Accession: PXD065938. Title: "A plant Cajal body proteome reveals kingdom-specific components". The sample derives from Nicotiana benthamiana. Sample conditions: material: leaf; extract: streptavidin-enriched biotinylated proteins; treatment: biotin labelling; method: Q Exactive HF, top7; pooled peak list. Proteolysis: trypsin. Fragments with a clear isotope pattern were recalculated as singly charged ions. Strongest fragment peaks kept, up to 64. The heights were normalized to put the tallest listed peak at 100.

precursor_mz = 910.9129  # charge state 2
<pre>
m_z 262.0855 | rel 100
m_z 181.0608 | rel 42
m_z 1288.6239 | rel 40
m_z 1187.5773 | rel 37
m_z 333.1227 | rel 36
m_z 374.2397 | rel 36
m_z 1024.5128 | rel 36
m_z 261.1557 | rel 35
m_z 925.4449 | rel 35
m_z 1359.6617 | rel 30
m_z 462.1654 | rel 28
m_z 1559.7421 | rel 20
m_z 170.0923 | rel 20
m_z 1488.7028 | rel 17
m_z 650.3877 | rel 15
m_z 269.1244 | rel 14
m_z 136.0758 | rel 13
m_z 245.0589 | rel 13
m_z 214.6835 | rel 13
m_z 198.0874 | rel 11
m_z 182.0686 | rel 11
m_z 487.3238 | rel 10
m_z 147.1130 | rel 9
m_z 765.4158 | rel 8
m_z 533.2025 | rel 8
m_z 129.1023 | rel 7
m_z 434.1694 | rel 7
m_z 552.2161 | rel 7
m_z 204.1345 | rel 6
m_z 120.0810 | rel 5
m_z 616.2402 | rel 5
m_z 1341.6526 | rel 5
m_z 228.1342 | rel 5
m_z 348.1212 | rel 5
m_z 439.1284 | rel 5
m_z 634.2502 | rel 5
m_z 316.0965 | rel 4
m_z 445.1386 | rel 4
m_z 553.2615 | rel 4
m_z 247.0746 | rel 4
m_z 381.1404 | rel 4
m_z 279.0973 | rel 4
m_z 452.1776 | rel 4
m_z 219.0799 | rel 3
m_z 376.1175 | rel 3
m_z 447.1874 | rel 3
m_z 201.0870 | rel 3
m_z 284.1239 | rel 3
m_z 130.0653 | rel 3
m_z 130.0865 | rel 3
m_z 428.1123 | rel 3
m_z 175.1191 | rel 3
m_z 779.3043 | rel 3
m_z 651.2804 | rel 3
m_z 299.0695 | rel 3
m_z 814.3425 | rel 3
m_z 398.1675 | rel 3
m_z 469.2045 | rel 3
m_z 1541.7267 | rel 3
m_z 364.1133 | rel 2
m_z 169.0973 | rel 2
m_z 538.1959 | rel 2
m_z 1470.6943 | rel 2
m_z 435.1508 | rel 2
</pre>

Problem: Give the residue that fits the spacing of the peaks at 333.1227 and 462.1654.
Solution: Peak-to-peak difference 129.0427; matches glutamate (E), residue mass 129.0426.

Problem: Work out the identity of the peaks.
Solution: 129.10 -> y1-H2O+, 130.09 -> y1-NH3+, 136.08 -> immonium Y, 147.11 -> y1+, 198.09 -> b2-CH4SO+, 201.09 -> int(AE), 204.13 -> y2+, 219.08 -> int(M(ox)A), 228.13 -> int(LGG), 245.06 -> b2-NH3+, 261.16 -> y3+, 262.09 -> b2+, 269.12 -> b3-CH4SO+, 279.10 -> int(DY), 316.10 -> b3-NH3+, 333.12 -> b3+, 348.12 -> int(M(ox)AE), 374.24 -> y4+, 398.17 -> b4-CH4SO+, 434.17 -> a4+, 439.13 -> int(C(cam)DY), 445.14 -> b4-NH3+, 462.17 -> b4+, 469.20 -> b5-CH4SO+, 487.32 -> y5+, 533.20 -> b5+, 538.20 -> int(YVC(cam)D), 552.22 -> int(C(cam)DYI), 616.24 -> b6-H2O+, 634.25 -> b6+, 650.39 -> y6+, 765.42 -> y7+, 779.30 -> b7-H2O+, 925.44 -> y8+, 1024.51 -> y9+, 1187.58 -> y10+, 1288.62 -> y11+, 1341.65 -> y12-H2O+, 1359.66 -> y12+, 1470.69 -> y13-H2O+, 1488.70 -> y13+, 1541.73 -> y14-H2O+, 1559.74 -> y14+

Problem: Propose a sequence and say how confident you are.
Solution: NM(ox)AEATYVC(cam)DYILGGK (confidence 99%)

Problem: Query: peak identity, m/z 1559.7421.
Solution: The ion at m/z 1559.7421 is y14+, corresponding to the last 14 residues (AEATYVCDYILGGK), charge 1+.

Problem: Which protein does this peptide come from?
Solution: 4-hydroxy-3-methylbut-2-enyl diphosphate reductase (LOC104248152, A0A1U7YV61, Nicotiana sylvestris), residues 254 to 269; it is shared, with other genes numbering 4.

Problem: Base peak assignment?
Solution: It is b2+ at m/z 262.0855: the first 2 residues (NM), charge 1+.

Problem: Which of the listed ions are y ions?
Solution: y1, y2, y3, y4, y5, y6, y7, y8, y9, y10, y11, y12, y13 and y14.